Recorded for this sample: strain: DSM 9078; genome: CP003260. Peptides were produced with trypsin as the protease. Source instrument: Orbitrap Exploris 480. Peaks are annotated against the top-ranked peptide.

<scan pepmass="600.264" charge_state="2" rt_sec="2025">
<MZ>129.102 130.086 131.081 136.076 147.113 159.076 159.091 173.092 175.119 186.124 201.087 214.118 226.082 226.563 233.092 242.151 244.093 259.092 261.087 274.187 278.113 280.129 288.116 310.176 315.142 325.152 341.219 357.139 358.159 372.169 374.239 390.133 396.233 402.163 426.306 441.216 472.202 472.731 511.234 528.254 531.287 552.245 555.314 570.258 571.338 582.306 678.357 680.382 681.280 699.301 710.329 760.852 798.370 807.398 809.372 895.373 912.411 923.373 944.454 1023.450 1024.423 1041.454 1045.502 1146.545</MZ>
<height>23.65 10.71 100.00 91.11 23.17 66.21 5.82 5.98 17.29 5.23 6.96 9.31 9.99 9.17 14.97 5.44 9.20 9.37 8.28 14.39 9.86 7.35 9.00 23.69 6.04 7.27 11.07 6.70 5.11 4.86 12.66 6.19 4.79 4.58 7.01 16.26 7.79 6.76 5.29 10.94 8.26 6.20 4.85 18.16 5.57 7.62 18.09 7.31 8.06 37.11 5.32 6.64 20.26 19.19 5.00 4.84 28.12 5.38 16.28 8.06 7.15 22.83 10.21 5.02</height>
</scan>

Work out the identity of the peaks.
{"147.11": "y1", "310.18": "y2", "441.22": "y3", "570.26": "y4", "699.30": "y5", "798.37": "y6", "912.41": "y7", "1041.45": "y8", "159.08": "b2", "288.12": "b3", "402.16": "b4", "129.10": "y1-H2O", "130.09": "y1-NH3", "552.25": "y4-H2O", "1023.45": "y8-H2O", "1024.42": "y8-NH3", "131.08": "a2", "173.09": "AE-CO internal", "186.12": "NV-CO internal", "201.09": "AE internal", "214.12": "NV internal", "226.08": "EN-H2O internal", "244.09": "EN internal", "259.09": "EE internal", "358.16": "VEE internal", "390.13": "EEM internal", "472.20": "ENVE internal", "136.08": "Imm-Y"}

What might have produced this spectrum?
SAENVEEMYK [99%]

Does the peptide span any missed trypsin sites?
Zero.

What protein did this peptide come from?
Domain HDIG-containing protein (Ferpe_1269, H9UCV6), residues 120 to 129.